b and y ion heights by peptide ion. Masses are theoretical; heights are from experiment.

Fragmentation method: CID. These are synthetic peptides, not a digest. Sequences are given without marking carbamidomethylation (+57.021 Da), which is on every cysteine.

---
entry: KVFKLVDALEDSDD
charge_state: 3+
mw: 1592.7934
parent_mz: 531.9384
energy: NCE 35
MZ: [188.12, 228.17, 249.07, 252.17, 308.71, 336.10, 358.25, 375.24, 415.76, 451.13, 451.28, 507.82, 572.34, 580.17, 616.42, 629.86, 673.37, 683.82, 693.26, 715.49, 730.89, 764.29, 830.51, 879.32, 901.55, 978.39, 1014.63, 1091.47, 1143.68, 1219.57]
abundance: [1, 1, 4, 1, 1, 2, 1, 1, 1, 6, 6, 10, 13, 1, 1, 16, 27, 1, 1, 1, 100, 1, 1, 1, 1, 1, 1, 1, 1, 1]
label: ["b3^2", "b2", "y2", "b4^2", "b5^2", "y3", "b6^2", "b3", "b7^2", "y4", "b8^2", "b9^2", "b10^2", "y5", "b5", "b11^2", "b12^2", "y12^2", "y6", "b6", "b13^2", "y7", "b7", "y8", "b8", "y9", "b9", "y10", "b10", "y11"]

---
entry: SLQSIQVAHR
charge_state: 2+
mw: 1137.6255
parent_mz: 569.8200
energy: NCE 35
MZ: [175.12, 201.12, 305.67, 312.18, 329.18, 362.22, 383.21, 405.73, 416.21, 469.76, 482.28, 526.30, 529.30, 610.34, 657.36, 723.43, 756.43, 810.46, 827.46, 938.52, 964.52]
abundance: [9, 8, 1, 29, 8, 1, 49, 3, 10, 77, 38, 10, 9, 100, 4, 32, 9, 96, 7, 28, 19]
label: ["y1", "b2", "y5^2", "y2", "b3", "y6^2", "y3", "y7^2", "b4", "y8^2", "y4", "y9^2", "b5", "y5", "b6", "y6", "b7", "y7", "b8", "y8", "b9"]

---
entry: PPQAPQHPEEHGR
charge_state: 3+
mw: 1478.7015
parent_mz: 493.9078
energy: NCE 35
MZ: [175.12, 185.10, 195.11, 232.14, 249.62, 314.15, 323.17, 362.67, 369.20, 378.69, 394.21, 427.22, 431.20, 495.23, 498.24, 543.76, 556.26, 579.28, 619.32, 627.28, 643.31, 691.83, 724.34, 756.38, 853.43, 861.40, 1086.51]
abundance: [8, 2, 4, 11, 2, 3, 3, 100, 9, 25, 15, 8, 8, 1, 5, 11, 7, 18, 39, 13, 17, 40, 37, 38, 1, 2, 1]
label: ["y1", "y3^2", "b2", "y2", "y4^2", "y5^2", "b3", "y6^2", "y3", "b7^2", "b4", "b8^2", "y7^2", "y8^2", "y4", "y9^2", "b10^2", "y10^2", "b6", "y5", "y11^2", "y12^2", "y6", "b7", "b8", "y7", "y9"]

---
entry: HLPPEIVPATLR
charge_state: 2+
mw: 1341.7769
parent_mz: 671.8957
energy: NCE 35
MZ: [251.15, 288.20, 344.19, 348.20, 385.25, 389.25, 442.26, 445.26, 460.29, 498.30, 528.30, 546.82, 557.34, 574.30, 603.37, 656.41, 687.38, 769.49, 786.45, 883.50, 898.54, 954.54, 995.59, 1055.59, 1092.64, 1168.67, 1205.73]
abundance: [10, 1, 1, 1, 1, 1, 1, 1, 1, 2, 1, 100, 1, 1, 2, 1, 1, 1, 1, 1, 1, 1, 2, 1, 35, 1, 1]
label: ["b2", "y2", "b6^2", "b3", "y7^2", "y3", "b8^2", "b4", "y4", "y9^2", "b10^2", "y10^2", "y5", "b5", "y11^2", "y6", "b6", "y7", "b7", "b8", "y8", "b9", "y9", "b10", "y10", "b11", "y11"]

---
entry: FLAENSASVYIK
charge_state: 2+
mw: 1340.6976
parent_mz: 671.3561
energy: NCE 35
MZ: [260.20, 261.16, 332.20, 384.22, 423.26, 441.24, 461.24, 522.33, 541.28, 575.28, 597.82, 609.36, 662.31, 680.40, 733.35, 767.43, 820.38, 881.47, 919.45, 1010.52, 1081.55, 1082.52, 1194.64, 1195.60]
abundance: [5, 28, 11, 2, 26, 1, 11, 10, 17, 10, 7, 23, 57, 19, 5, 25, 3, 43, 7, 32, 100, 56, 3, 9]
label: ["y2", "b2", "b3", "y7^2", "y3", "y8^2", "b4", "y4", "y10^2", "b5", "y11^2", "y5", "b6", "y6", "b7", "y7", "b8", "y8", "b9", "y9", "y10", "b10", "y11", "b11"]

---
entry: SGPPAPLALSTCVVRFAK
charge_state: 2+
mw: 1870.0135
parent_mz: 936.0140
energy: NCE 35
MZ: [339.17, 365.22, 410.20, 507.26, 521.32, 534.29, 590.83, 620.34, 620.39, 626.35, 691.38, 719.46, 731.42, 753.91, 804.46, 815.46, 827.44, 862.96, 863.99, 879.49, 891.49, 892.50, 980.53, 992.54, 1067.57, 1152.57, 1180.65, 1251.64, 1251.69, 1350.71, 1364.77, 1461.82, 1506.81, 1532.86, 1629.91, 1653.88, 1724.92, 1726.97]
abundance: [1, 1, 7, 1, 7, 1, 1, 5, 5, 1, 5, 5, 21, 2, 7, 6, 6, 7, 100, 4, 11, 11, 6, 2, 15, 2, 9, 8, 8, 3, 2, 28, 3, 3, 8, 1, 2, 1]
label: ["b4", "y3", "b5", "b6", "y4", "y9^2", "y10^2", "b7", "y5", "y11^2", "b8", "y6", "y13^2", "b15^2", "b9", "y15^2", "b16^2", "b17^2", "y16^2", "y7", "b10", "y17^2", "y8", "b11", "y9", "b12", "y10", "b13", "y11", "b14", "y12", "y13", "b15", "y14", "y15", "b16", "b17", "y16"]